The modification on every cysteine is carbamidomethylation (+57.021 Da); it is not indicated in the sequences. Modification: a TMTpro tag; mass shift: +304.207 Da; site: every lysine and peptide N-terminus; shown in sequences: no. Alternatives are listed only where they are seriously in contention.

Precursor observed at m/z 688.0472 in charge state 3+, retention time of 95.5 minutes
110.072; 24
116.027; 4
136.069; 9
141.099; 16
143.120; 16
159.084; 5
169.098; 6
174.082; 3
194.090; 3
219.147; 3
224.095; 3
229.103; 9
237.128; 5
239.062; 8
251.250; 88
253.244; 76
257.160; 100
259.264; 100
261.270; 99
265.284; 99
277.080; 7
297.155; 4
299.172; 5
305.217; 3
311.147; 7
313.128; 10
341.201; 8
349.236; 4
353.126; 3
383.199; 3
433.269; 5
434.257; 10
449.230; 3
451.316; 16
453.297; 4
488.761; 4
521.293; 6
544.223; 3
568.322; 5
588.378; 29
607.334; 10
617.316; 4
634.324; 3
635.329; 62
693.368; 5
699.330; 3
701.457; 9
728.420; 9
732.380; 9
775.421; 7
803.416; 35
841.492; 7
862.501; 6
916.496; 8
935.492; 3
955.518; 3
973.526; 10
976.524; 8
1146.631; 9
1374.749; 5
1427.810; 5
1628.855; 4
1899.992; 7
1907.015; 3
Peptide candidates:
* ESNPALGIDCLHK [0.99]
Mods: only the fixed ones
Theoretical neutral mass: 2061.1174 Da
Mass error: +1.1 ppm
Cleavages seen: 11 of 12
Organism: Cricetulus griseus
Order not fixed by the main ion series: D9-C10
Assigned peaks:
m/z 110.072: imm H
m/z 434.257: b1
m/z 451.316: y1
m/z 488.761: y5(2+)
m/z 521.293: b2
m/z 588.378: y2
m/z 607.334: a3
m/z 617.316: b3-18
m/z 635.329: b3
m/z 701.457: y3
m/z 732.380: b4
m/z 775.421: a5
m/z 803.416: b5
m/z 916.496: b6
m/z 955.518: b7-18
m/z 973.526: b7
m/z 976.524: y5
m/z 1146.631: y7
m/z 1427.810: y10
m/z 1628.855: y12

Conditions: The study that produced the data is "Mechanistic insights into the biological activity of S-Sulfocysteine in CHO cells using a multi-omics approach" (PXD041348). Taxonomy: Cricetulus griseus. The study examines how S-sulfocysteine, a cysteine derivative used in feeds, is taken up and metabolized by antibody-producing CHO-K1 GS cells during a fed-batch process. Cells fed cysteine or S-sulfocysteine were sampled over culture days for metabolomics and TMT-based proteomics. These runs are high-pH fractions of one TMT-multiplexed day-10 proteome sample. Recorded for this sample: run type: fraction series; strain: CHO-K1 GS; material: cells; extract: tryptic peptides, high pH reversed-phase fraction; fraction: fraction 2. Peptides were generated by digestion with trypsin. The measurements were made on timsTOF Pro.